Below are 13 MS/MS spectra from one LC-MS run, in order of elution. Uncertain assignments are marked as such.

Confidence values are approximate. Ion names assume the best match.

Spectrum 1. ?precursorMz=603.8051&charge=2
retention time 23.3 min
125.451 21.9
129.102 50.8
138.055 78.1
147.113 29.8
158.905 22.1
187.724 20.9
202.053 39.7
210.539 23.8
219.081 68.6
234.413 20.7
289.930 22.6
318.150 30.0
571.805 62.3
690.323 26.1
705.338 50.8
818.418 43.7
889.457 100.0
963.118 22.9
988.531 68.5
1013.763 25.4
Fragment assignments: 147.113: y1; 705.338: y6; 818.418: y7; 889.457: y8; 988.531: y9; 219.081: b2; 318.150: b3; 129.102: y1-H2O; 571.805: parent-CH4SO 2+
Hits:
1. AM(+15.99)VAIKDEADK, 95%
Mods: oxidation on M2 | Formula: C50H87N13O19S | Calculated mass: 1205.5962 Da | Precursor error: -0.4 ppm | Explained intensity: 61%

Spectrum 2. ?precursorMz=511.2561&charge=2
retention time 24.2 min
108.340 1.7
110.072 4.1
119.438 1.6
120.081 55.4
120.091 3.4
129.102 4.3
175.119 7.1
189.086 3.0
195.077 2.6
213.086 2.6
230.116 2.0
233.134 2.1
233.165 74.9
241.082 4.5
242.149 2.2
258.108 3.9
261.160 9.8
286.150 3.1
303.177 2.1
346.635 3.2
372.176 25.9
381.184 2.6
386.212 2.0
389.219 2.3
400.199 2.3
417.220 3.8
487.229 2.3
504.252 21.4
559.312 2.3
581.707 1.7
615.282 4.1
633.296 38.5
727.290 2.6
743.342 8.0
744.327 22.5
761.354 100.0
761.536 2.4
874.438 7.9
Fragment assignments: 175.119: y1; 303.177: y2; 417.220: y3; 504.252: y4; 633.296: y5; 761.354: y6; 381.184: y6 2+; 874.438: y7; 261.160: b2; 389.219: b3; 286.150: y2-NH3; 487.229: y4-NH3; 615.282: y5-H2O; 743.342: y6-H2O; 744.327: y6-NH3; 372.176: y6-H2O 2+; 233.165: a2; 242.149: int IQ; 258.108: int QE; 120.081: F immonium
Hits:
1. FIQESNQR, 99%
Mods: none | Formula: C43H68N14O15 | Calculated mass: 1020.4989 Da | Precursor error: -1.2 ppm | Explained intensity: 89%

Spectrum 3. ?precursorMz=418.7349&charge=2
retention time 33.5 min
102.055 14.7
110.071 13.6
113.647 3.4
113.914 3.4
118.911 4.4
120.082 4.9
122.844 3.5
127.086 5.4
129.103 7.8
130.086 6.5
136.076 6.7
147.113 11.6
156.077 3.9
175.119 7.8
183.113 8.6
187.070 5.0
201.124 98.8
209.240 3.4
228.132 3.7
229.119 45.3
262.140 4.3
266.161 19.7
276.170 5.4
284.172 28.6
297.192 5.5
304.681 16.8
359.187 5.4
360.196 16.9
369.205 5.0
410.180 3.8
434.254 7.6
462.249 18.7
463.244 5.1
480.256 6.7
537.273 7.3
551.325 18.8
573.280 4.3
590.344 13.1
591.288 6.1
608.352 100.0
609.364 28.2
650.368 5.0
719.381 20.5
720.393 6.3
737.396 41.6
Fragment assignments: nothing assigned
Hits: no confident match

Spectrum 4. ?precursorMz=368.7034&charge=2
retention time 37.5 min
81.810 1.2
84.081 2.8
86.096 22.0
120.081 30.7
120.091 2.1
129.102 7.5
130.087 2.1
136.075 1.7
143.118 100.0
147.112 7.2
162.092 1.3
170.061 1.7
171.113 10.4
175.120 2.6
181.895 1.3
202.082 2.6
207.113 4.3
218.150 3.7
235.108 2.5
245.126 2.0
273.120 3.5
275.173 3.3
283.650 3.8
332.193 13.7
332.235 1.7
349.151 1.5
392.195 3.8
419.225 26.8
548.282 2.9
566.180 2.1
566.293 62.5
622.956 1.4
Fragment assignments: 147.112: y1; 218.150: y2; 275.173: y3; 332.193: y4; 419.225: y5; 566.293: y6; 283.650: y6 2+; 171.113: b2; 129.102: y1-H2O; 130.087: y1-NH3; 548.282: y6-H2O; 143.118: a2; 202.082: int SGG; 207.113: int FS-CO; 235.108: int FS; 273.120: int SGGA; 349.151: int FSGG; 84.081: K-NH3 immonium; 86.096: L/I immonium; 120.081: F immonium
Hits:
1. GIFSGGAK, 95%
Mods: none | Formula: C33H53N9O10 | Calculated mass: 735.3915 Da | Precursor error: +1.0 ppm | Explained intensity: 93%

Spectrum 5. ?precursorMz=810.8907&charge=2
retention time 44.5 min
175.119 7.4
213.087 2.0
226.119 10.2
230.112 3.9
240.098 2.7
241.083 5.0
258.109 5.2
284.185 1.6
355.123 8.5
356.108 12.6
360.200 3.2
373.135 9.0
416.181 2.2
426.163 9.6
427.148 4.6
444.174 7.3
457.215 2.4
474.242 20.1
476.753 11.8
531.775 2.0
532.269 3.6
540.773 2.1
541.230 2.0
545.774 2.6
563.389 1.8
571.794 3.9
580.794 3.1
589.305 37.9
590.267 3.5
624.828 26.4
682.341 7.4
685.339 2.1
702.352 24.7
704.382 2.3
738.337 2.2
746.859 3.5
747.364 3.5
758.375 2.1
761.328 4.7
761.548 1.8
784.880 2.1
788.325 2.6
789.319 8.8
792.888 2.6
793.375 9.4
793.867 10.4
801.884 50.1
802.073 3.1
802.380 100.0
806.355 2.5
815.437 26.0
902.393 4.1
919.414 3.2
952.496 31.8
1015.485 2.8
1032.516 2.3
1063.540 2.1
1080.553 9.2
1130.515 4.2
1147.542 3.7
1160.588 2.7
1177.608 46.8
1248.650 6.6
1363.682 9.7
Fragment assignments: 175.119: y1; 360.200: y3; 474.242: y4; 702.352: y6; 815.437: y7; 952.496: y8; 476.753: y8 2+; 1080.553: y9; 1177.608: y10; 589.305: y10 2+; 1248.650: y11; 624.828: y11 2+; 1363.682: y12; 682.341: y12 2+; 746.859: y13 2+; 258.109: b2; 373.135: b3; 444.174: b4; 541.230: b5; 1032.516: b9; 1147.542: b10; 457.215: y4-NH3; 1063.540: y9-NH3; 531.775: y9-H2O 2+; 532.269: y9-NH3 2+; 1160.588: y10-NH3; 580.794: y10-NH3 2+; 240.098: b2-H2O; 241.083: b2-NH3; 355.123: b3-H2O; 356.108: b3-NH3; 426.163: b4-H2O; 427.148: b4-NH3; 788.325: b7-H2O; 789.319: b7-NH3; 902.393: b8-NH3; 1015.485: b9-NH3; 1130.515: b10-NH3; 230.112: a2; 416.181: a4; 801.884: parent-H2O 2+; 802.380: parent-NH3 2+; 226.119: int PQ; 747.364: y13 2+ isotope
Hits:
1. QEDAPQHLLDNNAR, 99%
Mods: none | Formula: C66H105N23O25 | Calculated mass: 1619.7652 Da | Precursor error: +1.0 ppm | Explained intensity: 89%

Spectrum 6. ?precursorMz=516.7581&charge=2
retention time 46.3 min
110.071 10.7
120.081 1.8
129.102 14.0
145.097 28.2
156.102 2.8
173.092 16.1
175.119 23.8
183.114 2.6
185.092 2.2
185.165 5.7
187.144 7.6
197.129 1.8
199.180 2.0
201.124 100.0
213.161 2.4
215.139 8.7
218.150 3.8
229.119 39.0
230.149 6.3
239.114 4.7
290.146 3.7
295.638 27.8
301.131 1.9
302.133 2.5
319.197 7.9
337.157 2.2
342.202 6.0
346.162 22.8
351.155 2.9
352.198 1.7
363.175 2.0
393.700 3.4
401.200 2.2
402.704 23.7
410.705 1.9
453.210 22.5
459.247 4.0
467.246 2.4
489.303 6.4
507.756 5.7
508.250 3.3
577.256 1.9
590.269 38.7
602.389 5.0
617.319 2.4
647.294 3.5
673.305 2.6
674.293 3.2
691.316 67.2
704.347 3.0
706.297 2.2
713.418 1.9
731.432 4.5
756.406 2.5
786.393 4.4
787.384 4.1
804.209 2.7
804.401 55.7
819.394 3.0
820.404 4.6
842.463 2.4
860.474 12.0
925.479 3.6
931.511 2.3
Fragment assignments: 175.119: y1; 290.146: y2; 453.210: y3; 590.269: y4; 295.638: y4 2+; 691.316: y5; 346.162: y5 2+; 804.401: y6; 402.704: y6 2+; 459.247: y7 2+; 229.119: b2; 342.202: b3; 673.305: y5-H2O; 674.293: y5-NH3; 337.157: y5-H2O 2+; 786.393: y6-H2O; 393.700: y6-H2O 2+; 201.124: a2; 507.756: parent-H2O 2+; 508.250: parent-NH3 2+; 187.144: int LT-CO; 197.129: int LT-H2O; 215.139: int LT; 239.114: int TH; 301.131: int HY; 352.198: int LTH; 110.071: H immonium
Hits:
1. DILTHYDR, 98%
Mods: none | Formula: C45H69N13O15 | Calculated mass: 1031.5036 Da | Precursor error: -1.9 ppm | Explained intensity: 74%

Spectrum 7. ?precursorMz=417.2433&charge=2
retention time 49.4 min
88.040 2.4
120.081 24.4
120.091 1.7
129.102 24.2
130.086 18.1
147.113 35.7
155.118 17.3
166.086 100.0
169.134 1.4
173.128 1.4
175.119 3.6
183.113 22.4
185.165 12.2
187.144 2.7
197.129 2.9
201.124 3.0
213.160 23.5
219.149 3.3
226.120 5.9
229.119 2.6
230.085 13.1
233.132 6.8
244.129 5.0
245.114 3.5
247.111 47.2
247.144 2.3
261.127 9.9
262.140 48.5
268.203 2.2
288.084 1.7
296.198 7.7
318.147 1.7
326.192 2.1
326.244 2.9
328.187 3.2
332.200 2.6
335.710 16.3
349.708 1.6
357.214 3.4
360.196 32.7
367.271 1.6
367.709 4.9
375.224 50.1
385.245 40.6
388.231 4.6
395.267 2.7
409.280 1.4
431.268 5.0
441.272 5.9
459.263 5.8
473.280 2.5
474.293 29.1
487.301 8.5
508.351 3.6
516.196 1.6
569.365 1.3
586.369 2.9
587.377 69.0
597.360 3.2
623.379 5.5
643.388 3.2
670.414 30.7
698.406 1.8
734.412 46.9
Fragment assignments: 147.113: y1; 262.140: y2; 375.224: y3; 474.293: y4; 587.377: y5; 734.412: y6; 367.709: y6 2+; 247.111: b2; 360.196: b3; 459.263: b4; 129.102: y1-H2O; 130.086: y1-NH3; 244.129: y2-H2O; 245.114: y2-NH3; 357.214: y3-H2O; 569.365: y5-H2O; 670.414: y6-CH4SO; 335.710: y6-CH4SO 2+; 183.113: b2-CH4SO; 296.198: b3-CH4SO; 395.267: b4-CH4SO; 508.351: b5-CH4SO; 623.379: b6-CH4SO; 332.200: a3; 431.268: a4; 385.245: parent-CH4SO 2+; 185.165: int LV-CO; 201.124: int ID-CO; 213.160: int LV; 229.119: int ID; 233.132: int M(+15.99)L-CO; 261.127: int M(+15.99)L; 326.244: int LVI; 328.187: int VID; 441.272: int LVID; 473.280: int M(+15.99)LVI; 88.040: D immonium
Hits:
1. VM(+15.99)LVIDK, 99%
Mods: oxidation on M2 | Formula: C37H68N8O11S | Calculated mass: 832.4728 Da | Precursor error: -0.9 ppm | Explained intensity: 74%

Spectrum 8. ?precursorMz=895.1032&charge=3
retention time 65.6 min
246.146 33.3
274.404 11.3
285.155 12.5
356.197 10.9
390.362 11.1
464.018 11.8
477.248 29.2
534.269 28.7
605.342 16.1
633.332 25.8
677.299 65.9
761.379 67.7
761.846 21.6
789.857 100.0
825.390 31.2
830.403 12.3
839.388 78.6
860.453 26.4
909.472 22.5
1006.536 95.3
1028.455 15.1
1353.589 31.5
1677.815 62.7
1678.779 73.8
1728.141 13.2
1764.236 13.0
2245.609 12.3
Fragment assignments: 246.146: y2; 909.472: y9; 1006.536: y10; 1028.455: b9; 1353.589: b13; 677.299: b13 2+; 789.857: b16 2+; 839.388: b17 2+; 285.155: int QGV; 477.248: int PPPGQ; 534.269: int PPPGQG
Hits:
1. (-17.03)-QQHDTLGQHGPGNPAGVPPPGQGVQVQ, 60%
2. none of these, 40%

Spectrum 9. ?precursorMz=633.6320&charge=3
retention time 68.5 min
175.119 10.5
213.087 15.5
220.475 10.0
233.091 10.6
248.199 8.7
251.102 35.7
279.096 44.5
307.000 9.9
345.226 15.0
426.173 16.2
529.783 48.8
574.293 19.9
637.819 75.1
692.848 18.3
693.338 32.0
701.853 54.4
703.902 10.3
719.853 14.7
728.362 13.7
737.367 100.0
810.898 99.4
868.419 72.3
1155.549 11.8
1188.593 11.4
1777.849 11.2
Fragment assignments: 175.119: y1; 529.783: y8 2+; 637.819: y10 2+; 701.853: y11 2+; 737.367: y12 2+; 810.898: y13 2+; 868.419: y14 2+; 279.096: b2; 426.173: b3; 692.848: y11-H2O 2+; 693.338: y11-NH3 2+; 728.362: y12-H2O 2+; 251.102: a2
Hits:
1. YDFAQTDEQIEEVRR, 98%
Mods: none | Formula: C81H123N23O30 | Calculated mass: 1897.8806 Da | Precursor error: -3.4 ppm | Explained intensity: 81%

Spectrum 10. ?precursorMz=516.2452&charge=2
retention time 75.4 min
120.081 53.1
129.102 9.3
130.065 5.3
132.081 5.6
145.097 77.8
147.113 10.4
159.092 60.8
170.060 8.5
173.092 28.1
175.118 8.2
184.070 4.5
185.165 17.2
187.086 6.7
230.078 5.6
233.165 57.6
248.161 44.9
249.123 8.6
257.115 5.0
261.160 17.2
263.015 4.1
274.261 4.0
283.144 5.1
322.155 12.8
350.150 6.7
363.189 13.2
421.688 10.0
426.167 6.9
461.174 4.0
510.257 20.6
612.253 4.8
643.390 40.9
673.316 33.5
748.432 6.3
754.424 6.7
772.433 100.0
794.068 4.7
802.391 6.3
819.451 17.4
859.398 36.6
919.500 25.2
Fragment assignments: 147.113: y1; 248.161: y2; 363.189: y3; 510.257: y4; 673.316: y5; 859.398: y6; 173.092: b2; 129.102: y1-H2O; 421.688: y6-NH3 2+; 145.097: a2; 322.155: int WY-CO; 350.150: int WY; 426.167: int YFD; 120.081: F immonium; 159.092: W immonium
Hits:
1. TAWYFDTK, 95%
Mods: none | Formula: C50H66N10O14 | Calculated mass: 1030.4760 Da | Precursor error: -0.1 ppm | Explained intensity: 53%

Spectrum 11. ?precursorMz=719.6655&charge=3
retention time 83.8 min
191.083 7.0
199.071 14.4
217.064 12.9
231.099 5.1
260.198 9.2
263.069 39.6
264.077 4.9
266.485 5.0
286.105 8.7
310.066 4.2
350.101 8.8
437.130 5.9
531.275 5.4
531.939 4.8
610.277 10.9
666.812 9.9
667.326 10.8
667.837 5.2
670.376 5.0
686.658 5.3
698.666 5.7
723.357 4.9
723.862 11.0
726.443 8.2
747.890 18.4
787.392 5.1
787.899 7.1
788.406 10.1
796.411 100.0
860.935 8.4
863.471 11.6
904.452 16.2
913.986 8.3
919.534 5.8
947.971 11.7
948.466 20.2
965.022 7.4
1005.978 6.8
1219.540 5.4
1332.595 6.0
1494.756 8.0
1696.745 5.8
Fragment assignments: 260.198: y2; 919.534: y7; 1494.756: y12; 747.890: y12 2+; 796.411: y13 2+; 860.935: y14 2+; 904.452: y15 2+; 947.971: y16 2+; 263.069: b2; 350.101: b3; 437.130: b4; 787.392: y13-H2O 2+; 787.899: y13-NH3 2+; 199.071: b2-CH4SO; 286.105: b3-CH4SO; 788.406: y13-NH3 2+ isotope; 948.466: y16 2+ isotope
Hits:
1. M(+15.99)DSSEPPFSEDRFNEIIK, 90%
Mods: oxidation on M1 | Formula: C93H141N23O34S | Calculated mass: 2155.9732 Da | Precursor error: +0.7 ppm | Explained intensity: 63%

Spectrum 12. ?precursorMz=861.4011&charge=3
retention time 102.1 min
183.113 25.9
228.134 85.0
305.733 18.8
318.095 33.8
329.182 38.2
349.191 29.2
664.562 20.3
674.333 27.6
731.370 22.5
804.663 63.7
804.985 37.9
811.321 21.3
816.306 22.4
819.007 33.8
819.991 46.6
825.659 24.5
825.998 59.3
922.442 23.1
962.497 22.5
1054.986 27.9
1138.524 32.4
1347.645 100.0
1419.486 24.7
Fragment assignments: 349.191: y3; 1347.645: y11; 674.333: y11 2+; 228.134: b2; 329.182: b3; 318.095: int SDD
Hits:
1. LNTFDDVSDDLPLSQC(+57.02)YHLMAK, 60%
2. none of these, 40%

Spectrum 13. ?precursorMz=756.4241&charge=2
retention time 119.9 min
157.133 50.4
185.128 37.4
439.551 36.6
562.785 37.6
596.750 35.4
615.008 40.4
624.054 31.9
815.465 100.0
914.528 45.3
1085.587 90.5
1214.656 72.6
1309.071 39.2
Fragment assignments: 815.465: y7; 914.528: y8; 1085.587: y10; 1214.656: y11; 185.128: b2; 157.133: a2
Hits:
1. ALLEGNVLDDLLAR, 90%
Mods: none | Formula: C66H114N18O22 | Calculated mass: 1510.8355 Da | Precursor error: -1.2 ppm | Explained intensity: 64%

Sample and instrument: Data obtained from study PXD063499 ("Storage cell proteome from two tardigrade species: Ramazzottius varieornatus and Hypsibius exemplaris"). Species listed for the study: Ramazzottius varieornatus and Hypsibius exemplaris. Experimental condition: material: storage cells; treatment: starved 48 h. Digest: trypsin. Data were collected with HCD fragmentation on Orbitrap Exploris 480.